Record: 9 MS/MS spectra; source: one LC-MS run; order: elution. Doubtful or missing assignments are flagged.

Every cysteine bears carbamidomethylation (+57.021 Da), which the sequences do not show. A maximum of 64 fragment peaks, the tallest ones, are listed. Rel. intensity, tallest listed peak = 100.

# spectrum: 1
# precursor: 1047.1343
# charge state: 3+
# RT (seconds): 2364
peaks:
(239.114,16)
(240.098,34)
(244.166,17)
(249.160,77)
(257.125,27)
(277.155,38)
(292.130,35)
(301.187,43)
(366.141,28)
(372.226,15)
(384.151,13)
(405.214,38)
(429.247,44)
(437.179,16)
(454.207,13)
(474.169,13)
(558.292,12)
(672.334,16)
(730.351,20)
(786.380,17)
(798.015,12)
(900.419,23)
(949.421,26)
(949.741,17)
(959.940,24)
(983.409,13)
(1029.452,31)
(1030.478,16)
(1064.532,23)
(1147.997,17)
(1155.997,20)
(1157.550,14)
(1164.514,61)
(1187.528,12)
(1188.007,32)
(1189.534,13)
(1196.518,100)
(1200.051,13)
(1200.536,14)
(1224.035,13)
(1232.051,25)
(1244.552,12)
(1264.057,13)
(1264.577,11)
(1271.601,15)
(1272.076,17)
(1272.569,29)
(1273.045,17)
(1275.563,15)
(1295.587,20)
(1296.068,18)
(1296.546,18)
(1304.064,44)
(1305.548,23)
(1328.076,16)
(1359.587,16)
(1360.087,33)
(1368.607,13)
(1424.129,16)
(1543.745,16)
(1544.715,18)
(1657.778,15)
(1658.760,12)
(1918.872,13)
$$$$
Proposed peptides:
1. IYQQGSGVDPSMFSQNNEQNGEND(me)NAGPK	outside chance, 15%
2. IYQQGSGVDPSMFSQNNEQNGE(me)NDNAGPK	outside chance, 15%
Too few site-determining ions to place the modification firmly.
Peak identities for the leading candidate: 244.17 -> y2, 249.16 -> a2, 277.16 -> b2, 301.19 -> y3, 372.23 -> y4, 405.21 -> b3, 1029.45 -> y10, 1232.05 -> y23++, 1275.56 -> y24++, 1304.06 -> y25++, 1359.59 -> y26-NH3++, 1360.09 -> y26-NH3++ 13C

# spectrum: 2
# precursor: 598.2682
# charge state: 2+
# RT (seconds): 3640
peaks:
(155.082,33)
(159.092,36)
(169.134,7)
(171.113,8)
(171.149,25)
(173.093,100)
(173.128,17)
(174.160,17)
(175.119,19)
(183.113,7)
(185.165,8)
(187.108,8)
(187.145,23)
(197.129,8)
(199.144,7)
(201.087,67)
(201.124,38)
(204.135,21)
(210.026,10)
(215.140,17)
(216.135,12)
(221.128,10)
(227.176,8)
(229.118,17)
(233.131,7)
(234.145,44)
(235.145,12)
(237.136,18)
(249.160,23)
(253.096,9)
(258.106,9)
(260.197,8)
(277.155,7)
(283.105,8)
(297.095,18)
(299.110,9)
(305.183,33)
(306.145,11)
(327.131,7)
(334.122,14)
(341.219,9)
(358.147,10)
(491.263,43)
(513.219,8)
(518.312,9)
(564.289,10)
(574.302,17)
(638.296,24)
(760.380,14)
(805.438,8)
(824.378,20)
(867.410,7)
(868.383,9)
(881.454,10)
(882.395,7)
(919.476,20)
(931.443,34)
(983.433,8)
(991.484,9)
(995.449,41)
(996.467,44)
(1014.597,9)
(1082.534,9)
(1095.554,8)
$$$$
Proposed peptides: unidentified

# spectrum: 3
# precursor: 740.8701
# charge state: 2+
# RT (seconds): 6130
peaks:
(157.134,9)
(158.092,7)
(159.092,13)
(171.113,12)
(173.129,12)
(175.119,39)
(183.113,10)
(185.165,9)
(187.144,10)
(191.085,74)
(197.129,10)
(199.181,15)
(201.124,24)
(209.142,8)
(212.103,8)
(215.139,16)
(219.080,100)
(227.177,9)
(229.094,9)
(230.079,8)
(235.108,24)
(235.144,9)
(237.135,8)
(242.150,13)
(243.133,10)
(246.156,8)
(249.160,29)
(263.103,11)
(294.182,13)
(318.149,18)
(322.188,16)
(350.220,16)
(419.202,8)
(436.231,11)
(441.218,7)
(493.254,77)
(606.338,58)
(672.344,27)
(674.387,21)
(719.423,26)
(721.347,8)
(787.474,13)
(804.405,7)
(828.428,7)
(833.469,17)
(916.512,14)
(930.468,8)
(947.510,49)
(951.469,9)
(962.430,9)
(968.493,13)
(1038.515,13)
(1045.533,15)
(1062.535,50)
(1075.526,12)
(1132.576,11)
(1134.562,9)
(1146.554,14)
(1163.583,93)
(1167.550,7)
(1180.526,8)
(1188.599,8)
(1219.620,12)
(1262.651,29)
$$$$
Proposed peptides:
1. EFASEEISAEVLR isolated at M+1	favoured, 75%
Peak identities: 158.09 -> y1-NH3, 175.12 -> y1, 674.39 -> y6, 787.47 -> y7, 916.51 -> y8, 1045.53 -> y9, 1132.58 -> y10

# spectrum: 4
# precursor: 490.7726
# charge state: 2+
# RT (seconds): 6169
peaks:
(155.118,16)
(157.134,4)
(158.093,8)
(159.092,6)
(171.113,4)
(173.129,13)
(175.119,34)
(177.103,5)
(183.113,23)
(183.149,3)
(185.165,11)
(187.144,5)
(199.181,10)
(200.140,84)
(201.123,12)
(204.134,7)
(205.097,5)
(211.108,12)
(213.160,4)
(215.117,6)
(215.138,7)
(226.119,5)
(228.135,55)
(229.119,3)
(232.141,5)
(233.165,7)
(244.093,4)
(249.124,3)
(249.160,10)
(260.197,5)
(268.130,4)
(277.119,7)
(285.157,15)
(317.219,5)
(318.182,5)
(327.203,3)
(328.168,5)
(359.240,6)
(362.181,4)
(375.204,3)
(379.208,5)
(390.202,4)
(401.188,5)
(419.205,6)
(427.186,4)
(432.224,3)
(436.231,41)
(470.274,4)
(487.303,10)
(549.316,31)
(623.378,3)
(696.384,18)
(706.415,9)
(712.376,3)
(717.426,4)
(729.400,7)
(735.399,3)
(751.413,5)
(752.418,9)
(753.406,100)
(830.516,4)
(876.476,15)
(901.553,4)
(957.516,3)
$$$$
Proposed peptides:
1. NLGFIGFGR	secure, 99%
Peak identities: 158.09 -> y1-NH3, 171.11 -> int LG, 175.12 -> y1, 177.10 -> int GF-CO, 200.14 -> a2, 205.10 -> int GF, 211.11 -> b2-NH3, 215.12 -> y2-NH3, 228.14 -> b2, 232.14 -> y2, 268.13 -> b3-NH3, 285.16 -> b3, 318.18 -> int LGF, 362.18 -> y3-NH3, 375.20 -> int GFIG, 379.21 -> y3, 419.21 -> y4-NH3, 432.22 -> b4, 436.23 -> y4, 549.32 -> y5, 696.38 -> y6, 753.41 -> y7

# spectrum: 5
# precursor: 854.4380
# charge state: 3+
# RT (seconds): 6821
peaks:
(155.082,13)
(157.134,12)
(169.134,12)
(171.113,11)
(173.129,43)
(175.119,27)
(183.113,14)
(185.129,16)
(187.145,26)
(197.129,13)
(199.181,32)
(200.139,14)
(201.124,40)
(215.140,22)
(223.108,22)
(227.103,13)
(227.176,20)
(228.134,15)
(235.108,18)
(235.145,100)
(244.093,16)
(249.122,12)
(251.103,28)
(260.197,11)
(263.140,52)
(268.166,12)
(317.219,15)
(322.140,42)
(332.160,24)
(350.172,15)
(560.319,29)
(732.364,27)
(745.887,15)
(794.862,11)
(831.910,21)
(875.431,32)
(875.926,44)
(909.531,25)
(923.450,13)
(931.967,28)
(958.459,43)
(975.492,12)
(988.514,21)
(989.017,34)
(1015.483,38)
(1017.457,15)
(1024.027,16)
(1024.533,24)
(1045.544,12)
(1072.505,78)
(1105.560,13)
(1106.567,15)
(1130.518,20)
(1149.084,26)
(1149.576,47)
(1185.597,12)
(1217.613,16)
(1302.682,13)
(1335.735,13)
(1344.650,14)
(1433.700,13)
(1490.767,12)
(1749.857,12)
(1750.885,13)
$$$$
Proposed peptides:
1. YVSYALLSGDSSVLEDRCLNGLK isolated at M+2	secure, 99%
Peak identities: 235.15 -> a2, 260.20 -> y2, 263.14 -> b2, 317.22 -> y3, 322.14 -> int SYA, 332.16 -> b3-H2O, 350.17 -> b3, 745.89 -> y13++, 831.91 -> y15++, 875.43 -> y16++, 875.93 -> y16++ 13C, 923.45 -> y17-NH3++, 931.97 -> y17++, 975.49 -> y8, 988.51 -> y18++, 989.02 -> y18++ 13C, 1024.03 -> y19++, 1024.53 -> y19++ 13C, 1105.56 -> y20++, 1149.08 -> y21++, 1149.58 -> y21++ 13C, 1490.77 -> y13, 1749.86 -> y16

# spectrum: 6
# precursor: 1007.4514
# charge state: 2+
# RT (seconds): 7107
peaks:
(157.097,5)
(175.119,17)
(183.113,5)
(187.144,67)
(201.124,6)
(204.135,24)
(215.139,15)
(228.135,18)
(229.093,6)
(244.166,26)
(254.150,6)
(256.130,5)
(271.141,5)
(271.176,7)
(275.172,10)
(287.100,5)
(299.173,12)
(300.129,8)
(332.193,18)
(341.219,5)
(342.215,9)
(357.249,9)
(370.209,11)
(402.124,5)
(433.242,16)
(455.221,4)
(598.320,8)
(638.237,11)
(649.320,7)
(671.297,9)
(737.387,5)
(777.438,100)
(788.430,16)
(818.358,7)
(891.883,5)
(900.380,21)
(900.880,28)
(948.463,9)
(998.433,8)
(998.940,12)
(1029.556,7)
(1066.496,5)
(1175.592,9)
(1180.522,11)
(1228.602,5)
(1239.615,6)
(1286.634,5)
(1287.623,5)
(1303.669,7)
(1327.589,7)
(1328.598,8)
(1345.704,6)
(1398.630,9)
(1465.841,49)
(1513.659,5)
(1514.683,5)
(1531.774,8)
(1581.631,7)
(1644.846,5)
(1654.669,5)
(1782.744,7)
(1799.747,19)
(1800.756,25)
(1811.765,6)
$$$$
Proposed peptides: not identified

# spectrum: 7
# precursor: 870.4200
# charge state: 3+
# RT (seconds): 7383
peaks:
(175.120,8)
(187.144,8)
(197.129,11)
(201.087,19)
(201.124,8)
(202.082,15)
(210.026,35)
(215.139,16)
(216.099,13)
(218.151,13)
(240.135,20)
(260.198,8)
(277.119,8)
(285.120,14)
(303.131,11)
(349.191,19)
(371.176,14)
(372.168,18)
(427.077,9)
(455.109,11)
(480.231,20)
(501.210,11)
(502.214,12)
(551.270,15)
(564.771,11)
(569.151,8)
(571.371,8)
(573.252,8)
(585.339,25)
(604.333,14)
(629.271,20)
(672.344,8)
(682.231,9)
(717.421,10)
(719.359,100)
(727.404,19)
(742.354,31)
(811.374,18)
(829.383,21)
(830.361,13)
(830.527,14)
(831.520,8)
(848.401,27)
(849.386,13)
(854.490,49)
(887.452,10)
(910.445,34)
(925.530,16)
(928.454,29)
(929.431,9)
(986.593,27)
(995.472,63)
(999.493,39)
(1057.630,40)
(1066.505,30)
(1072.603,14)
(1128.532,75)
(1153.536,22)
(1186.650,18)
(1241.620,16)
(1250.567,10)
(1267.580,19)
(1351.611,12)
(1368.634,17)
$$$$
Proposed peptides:
1. AYHEQLSVAEITTACFEPANQMV	probable, 90%
Peak identities: 372.17 -> b3, 501.21 -> b4, 564.77 -> b10++, 629.27 -> b5, 742.35 -> b6, 811.37 -> b7-H2O, 829.38 -> b7, 910.45 -> b8-H2O, 928.45 -> b8, 999.49 -> b9, 1128.53 -> b10, 1241.62 -> b11

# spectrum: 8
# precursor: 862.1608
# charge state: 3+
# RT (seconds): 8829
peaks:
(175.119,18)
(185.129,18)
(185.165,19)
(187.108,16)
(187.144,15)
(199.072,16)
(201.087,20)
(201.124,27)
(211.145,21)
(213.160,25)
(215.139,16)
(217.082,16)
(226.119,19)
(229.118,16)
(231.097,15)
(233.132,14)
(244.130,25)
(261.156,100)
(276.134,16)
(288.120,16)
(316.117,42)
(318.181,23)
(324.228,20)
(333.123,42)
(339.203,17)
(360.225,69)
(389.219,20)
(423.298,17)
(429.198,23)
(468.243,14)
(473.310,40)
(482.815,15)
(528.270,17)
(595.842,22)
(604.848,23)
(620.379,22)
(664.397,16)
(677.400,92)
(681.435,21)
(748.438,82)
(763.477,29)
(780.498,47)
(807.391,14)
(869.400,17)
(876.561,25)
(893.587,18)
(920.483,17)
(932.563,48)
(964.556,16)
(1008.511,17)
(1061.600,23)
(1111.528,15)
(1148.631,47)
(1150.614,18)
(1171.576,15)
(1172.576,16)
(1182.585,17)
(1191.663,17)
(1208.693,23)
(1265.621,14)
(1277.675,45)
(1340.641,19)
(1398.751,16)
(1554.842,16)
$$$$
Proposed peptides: not identified

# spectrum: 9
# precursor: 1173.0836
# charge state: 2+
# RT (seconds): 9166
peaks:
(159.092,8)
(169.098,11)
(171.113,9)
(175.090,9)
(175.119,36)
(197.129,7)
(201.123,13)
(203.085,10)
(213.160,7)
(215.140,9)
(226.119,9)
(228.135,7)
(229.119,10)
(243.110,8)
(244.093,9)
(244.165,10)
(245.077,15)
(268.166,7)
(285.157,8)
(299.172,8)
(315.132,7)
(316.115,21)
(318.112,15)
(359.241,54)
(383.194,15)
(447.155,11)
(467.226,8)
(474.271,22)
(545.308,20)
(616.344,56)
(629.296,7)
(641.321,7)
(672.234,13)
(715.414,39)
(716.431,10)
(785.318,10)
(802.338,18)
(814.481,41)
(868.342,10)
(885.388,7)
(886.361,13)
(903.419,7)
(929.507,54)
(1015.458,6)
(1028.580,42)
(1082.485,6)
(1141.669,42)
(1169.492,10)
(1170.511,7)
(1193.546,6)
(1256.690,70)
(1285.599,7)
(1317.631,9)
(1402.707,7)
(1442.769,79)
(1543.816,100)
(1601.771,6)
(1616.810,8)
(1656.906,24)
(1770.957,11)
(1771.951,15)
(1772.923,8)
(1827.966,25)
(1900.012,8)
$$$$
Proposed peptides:
1. AMN(deam)EAGNITWDLVDVVAADAIR	secure, 99%
Peak identities: 159.09 -> imm(W), 171.11 -> int VA, 175.09 -> a2, 175.12 -> y1, 197.13 -> int IT-H2O, 201.12 -> int DL-CO, 203.09 -> b2, 213.16 -> int LV, 215.14 -> int IT, 228.14 -> int NI, 229.12 -> int DL, 243.11 -> int AGN, 245.08 -> int N(deam)E, 285.16 -> int GNI, 316.12 -> int N(deam)EA, 318.11 -> b3, 359.24 -> y3, 447.16 -> b4, 474.27 -> y4, 545.31 -> y5, 616.34 -> y6, 672.23 -> b7-NH3, 715.41 -> y7, 785.32 -> b8-NH3, 802.34 -> b8, 814.48 -> y8, 885.39 -> b9-H2O, 886.36 -> b9-NH3, 929.51 -> y9, 1028.58 -> y10, 1141.67 -> y11, 1256.69 -> y12, 1442.77 -> y13, 1543.82 -> y14, 1656.91 -> y15, 1770.96 -> y16, 1771.95 -> y16 13C, 1827.97 -> y17

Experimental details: The digest was prepared with trypsin. The experiment used Q Exactive as its mass spectrometer.